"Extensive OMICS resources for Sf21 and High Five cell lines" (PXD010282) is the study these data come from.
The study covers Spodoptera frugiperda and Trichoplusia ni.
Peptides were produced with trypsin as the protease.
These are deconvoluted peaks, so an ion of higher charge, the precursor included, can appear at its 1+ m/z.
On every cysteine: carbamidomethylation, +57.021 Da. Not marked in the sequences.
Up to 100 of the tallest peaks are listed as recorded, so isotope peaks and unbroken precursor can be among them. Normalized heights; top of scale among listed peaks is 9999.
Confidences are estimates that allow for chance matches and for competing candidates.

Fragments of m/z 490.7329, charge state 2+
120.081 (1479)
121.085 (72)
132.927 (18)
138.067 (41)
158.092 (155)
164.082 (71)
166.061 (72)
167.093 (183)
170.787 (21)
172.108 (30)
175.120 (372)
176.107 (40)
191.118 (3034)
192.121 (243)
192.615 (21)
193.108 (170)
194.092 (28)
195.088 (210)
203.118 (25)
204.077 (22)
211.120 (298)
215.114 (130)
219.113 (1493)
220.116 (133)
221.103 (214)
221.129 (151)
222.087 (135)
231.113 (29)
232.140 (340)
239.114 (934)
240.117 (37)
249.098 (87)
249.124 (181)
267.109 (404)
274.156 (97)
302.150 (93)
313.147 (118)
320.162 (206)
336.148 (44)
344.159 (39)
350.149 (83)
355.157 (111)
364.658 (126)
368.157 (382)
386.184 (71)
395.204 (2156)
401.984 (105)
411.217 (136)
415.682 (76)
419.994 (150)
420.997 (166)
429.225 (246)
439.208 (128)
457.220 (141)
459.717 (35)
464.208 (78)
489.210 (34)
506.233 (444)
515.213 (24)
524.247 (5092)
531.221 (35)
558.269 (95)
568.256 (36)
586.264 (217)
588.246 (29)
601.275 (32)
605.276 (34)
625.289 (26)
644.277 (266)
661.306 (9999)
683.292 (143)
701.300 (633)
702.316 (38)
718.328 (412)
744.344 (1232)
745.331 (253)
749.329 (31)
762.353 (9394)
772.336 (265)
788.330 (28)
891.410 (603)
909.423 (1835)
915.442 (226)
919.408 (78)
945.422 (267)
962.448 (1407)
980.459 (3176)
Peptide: AFTHEYGR (99%)
Modifications: none
Share of listed intensity explained: 88%
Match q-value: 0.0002
Precursor neutral mass: 979.451 Da
Peak identities:
y1: 175.120
y2: 232.140
y3: 395.204
y4: 524.247
y5: 661.306
y6: 762.353
y7: 909.423
b2: 219.113
b3: 320.162
b4: 457.220
b5: 586.264
b6: 749.329
y1-NH3: 158.092
y2-NH3: 215.114
y4-H2O: 506.233
y5-NH3: 644.277
y6-H2O: 744.344
y6-NH3: 745.331
y7-H2O: 891.410
b3-H2O: 302.150
b4-H2O: 439.208
b5-H2O: 568.256
b7-H2O: 788.330
a2: 191.118
a4: 429.225
a5: 558.269
parent: 980.459
TH-CO internal: 211.120
TH-H2O internal: 221.103
FT-CO internal: 221.129
FT-H2O internal: 231.113
TH internal: 239.114
HE-H2O internal: 249.098
FT internal: 249.124
HE internal: 267.109
THE-H2O internal: 350.149
THE internal: 368.157
FTH internal: 386.184
THEY internal: 531.221
F immonium: 120.081
F immonium isotope: 121.085
a2 isotope: 192.121
b2 isotope: 220.116
TH internal isotope: 240.117